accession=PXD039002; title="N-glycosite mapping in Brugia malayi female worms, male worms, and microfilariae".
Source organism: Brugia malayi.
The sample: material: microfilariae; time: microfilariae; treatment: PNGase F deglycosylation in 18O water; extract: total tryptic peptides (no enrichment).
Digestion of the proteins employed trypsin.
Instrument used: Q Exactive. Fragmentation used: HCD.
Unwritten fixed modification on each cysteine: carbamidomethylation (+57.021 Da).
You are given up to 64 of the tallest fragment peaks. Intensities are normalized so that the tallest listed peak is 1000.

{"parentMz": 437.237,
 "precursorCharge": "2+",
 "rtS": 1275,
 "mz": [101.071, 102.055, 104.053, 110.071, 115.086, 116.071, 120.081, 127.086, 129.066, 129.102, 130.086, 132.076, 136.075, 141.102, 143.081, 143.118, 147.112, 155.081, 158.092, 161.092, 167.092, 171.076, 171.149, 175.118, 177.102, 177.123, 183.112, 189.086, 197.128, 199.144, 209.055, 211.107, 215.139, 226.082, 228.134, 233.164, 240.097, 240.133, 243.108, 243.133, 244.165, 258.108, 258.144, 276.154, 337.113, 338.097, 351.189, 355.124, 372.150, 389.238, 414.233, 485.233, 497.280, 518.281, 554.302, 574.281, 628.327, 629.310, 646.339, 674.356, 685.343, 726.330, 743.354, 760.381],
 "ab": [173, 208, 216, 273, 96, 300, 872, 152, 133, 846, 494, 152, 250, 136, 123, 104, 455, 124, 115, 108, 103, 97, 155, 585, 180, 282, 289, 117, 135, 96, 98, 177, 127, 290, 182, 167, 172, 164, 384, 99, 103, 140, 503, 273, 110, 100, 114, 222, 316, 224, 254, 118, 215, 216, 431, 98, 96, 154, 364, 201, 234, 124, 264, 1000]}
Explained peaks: immonium Q 101.071 | immonium E 102.055 | y1-H2O+ 129.102 | y1-NH3+ 130.086 | y1+ 147.112 | b2-NH3+ 211.107 | b2+ 228.134 | y2-H2O+ 258.144 | y2+ 276.154 | int NQE 372.150 | y3+ 389.238 | b4+ 485.233 | y4+ 518.281 | y5-H2O+ 628.327 | y5-NH3+ 629.310 | y5+ 646.339 | y6-NH3+ 743.354 | y6+ 760.381
Peptide: INQEIEK
Confidence: 98%
Molecular formula: C37H64N10O14
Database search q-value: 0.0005
Measured neutral mass: 872.459 Da
Residues whose order the peaks leave open: none